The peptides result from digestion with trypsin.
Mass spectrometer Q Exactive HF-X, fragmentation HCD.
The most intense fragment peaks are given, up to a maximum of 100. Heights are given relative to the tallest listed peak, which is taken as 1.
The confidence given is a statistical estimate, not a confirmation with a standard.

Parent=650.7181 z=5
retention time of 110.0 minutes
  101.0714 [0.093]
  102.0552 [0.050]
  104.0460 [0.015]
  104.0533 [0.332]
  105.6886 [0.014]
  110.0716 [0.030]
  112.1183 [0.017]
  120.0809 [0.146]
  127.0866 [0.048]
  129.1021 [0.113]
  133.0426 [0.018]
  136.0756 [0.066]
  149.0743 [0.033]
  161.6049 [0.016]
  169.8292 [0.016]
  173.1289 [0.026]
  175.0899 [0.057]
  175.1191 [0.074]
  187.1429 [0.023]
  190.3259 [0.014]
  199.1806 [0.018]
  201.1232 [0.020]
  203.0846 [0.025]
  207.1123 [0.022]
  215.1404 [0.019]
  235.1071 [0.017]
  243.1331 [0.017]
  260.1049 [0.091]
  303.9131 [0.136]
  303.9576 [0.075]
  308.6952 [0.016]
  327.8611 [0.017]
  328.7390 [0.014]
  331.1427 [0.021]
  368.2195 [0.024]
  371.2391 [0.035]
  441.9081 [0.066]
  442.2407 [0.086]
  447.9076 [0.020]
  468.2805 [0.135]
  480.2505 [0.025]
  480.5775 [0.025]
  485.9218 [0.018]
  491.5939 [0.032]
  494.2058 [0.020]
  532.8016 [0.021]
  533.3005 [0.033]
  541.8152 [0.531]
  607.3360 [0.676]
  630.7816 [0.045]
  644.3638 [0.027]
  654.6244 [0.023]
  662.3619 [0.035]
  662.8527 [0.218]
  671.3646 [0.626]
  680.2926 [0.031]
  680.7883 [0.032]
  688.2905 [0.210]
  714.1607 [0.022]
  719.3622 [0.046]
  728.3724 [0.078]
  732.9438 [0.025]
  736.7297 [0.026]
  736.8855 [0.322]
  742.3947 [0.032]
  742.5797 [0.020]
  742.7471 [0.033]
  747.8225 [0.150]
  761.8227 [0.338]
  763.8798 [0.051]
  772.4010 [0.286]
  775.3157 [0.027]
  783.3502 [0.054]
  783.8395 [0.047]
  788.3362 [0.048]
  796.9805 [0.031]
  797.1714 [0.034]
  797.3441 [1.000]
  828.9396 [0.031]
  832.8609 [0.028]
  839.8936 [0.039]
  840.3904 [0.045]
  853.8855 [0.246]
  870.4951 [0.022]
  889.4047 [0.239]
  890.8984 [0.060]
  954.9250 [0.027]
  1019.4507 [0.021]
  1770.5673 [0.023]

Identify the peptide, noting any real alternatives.
SFC(cam)HFTTHLEDFAIAMQMFSLAHRPVR
Match confidence: 99%

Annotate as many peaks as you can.
175.1191 = y1; 371.2391 = y3; 368.2195 = y6++; 468.2805 = y8++; 541.8152 = y9++; 607.3360 = y10++; 671.3646 = y11++; 447.9076 = y11+++; 736.8855 = y12++; 491.5939 = y12+++; 772.4010 = y13++; 828.9396 = y14++; 235.1071 = b2; 630.7816 = b10++; 688.2905 = b11++; 761.8227 = b12++; 797.3441 = b13++; 853.8855 = b14++; 889.4047 = b15++; 954.9250 = b16++; 533.3005 = y9-NH3++; 662.3619 = y11-H2O++; 662.8527 = y11-NH3++; 728.3724 = y12-NH3++; 788.3362 = b13-H2O++; 207.1123 = a2; 173.1289 = int(SL-CO); 175.0899 = int(AM-CO); 201.1232 = int(SL); 203.0846 = int(AM); 215.1404 = int(LE-CO); 243.1331 = int(LE); 260.1049 = int(MQ); 331.1427 = int(AMQ); 494.2058 = int(QMFS); 101.0714 = immonium Q; 102.0552 = immonium E; 104.0533 = immonium M; 110.0716 = immonium H; 120.0809 = immonium F; 133.0426 = immonium C(cam)